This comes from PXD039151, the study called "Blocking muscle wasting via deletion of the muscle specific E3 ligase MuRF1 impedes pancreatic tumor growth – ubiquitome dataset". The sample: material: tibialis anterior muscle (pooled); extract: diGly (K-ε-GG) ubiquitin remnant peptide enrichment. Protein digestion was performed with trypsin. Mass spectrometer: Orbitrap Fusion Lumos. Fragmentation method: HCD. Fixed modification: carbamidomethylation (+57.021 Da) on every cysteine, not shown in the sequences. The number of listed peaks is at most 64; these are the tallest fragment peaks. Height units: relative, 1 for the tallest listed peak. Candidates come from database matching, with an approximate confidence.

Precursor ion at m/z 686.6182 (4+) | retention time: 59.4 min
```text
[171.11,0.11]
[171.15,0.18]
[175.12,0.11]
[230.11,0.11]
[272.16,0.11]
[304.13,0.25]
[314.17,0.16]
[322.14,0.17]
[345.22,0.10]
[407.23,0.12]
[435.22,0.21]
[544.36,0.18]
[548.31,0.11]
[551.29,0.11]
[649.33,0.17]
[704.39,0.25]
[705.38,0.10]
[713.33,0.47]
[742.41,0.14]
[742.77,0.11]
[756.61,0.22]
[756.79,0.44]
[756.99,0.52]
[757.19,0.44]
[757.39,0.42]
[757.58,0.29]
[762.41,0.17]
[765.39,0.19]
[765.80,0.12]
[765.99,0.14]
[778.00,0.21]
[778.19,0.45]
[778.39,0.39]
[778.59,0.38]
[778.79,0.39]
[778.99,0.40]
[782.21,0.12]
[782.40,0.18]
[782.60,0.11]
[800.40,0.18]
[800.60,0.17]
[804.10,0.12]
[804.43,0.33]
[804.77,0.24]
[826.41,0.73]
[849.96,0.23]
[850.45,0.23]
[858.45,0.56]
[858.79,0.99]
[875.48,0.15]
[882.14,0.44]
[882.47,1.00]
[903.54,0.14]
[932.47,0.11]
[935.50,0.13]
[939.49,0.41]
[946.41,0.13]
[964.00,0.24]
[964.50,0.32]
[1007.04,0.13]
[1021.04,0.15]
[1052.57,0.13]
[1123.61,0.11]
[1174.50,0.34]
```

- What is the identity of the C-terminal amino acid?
  Arginine (R).

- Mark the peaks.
  y22+++ isotope 882.47
y21+++ 858.45
y22+++ 882.14
b6 804.43
b16++ isotope 964.50
y6 704.39
b16++ 964.00
y14++ 849.96
y5 544.36
y20+++ 804.10
b8 932.47
b2 171.11
y1 175.12
y3 345.22

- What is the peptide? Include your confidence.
  VAYWRQAGLSYIRFSQICAKAVR (prob. 0.99)
Further peaks fit a co-eluting peptide: YSALIIGM(ox)AYGAK, charge 2, m/z 687.36; its peaks: b3 322.14, b4 435.22, b5 548.31, y7 713.33, y8 826.41, y9 939.49, y11 1123.61